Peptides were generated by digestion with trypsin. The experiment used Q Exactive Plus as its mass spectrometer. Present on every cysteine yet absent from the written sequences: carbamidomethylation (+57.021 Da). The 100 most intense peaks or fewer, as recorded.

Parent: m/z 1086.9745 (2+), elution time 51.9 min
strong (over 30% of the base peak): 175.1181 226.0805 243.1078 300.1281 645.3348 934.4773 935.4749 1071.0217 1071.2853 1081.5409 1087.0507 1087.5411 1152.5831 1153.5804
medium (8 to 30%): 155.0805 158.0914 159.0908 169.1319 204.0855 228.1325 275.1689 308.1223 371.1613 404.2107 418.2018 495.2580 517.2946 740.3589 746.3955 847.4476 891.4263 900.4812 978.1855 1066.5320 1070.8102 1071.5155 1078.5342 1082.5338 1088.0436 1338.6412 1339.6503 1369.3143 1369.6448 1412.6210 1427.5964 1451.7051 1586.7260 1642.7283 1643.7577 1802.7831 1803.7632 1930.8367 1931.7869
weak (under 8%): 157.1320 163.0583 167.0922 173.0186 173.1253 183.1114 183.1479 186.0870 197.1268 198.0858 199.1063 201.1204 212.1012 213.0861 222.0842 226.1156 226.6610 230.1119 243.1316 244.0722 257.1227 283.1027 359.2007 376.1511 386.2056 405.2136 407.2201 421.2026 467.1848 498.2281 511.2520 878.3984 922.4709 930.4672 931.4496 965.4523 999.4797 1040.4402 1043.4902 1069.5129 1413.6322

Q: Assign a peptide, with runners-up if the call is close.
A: NQGACGSCWAFSTTGALEGAK (prob. 0.99)

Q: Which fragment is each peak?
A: 934.4773 y10+, 1081.5409 y11+, 243.1078 b2+, 935.4749 y10+ isotope, 1152.5831 y12+, 300.1281 b3+, 1153.5804 y12+ isotope, 226.0805 b2-NH3+, 1642.7283 y16+, 275.1689 y3+, 746.3955 y8+, 517.2946 y5+, 404.2107 y4+, 1338.6412 y13+, 847.4476 y9+, 371.1613 b4+, 1930.8367 y19+, 1802.7831 y17+, 159.0908 imm. W, 201.1204 y2-NH3+, 386.2056 y4-H2O+, 405.2136 y4+ isotope, 283.1027 b3-NH3+, 212.1012 internal TGA-H2O, 257.1227 internal QGA, 230.1119 internal TGA

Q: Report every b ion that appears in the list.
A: b2, b3 and b4.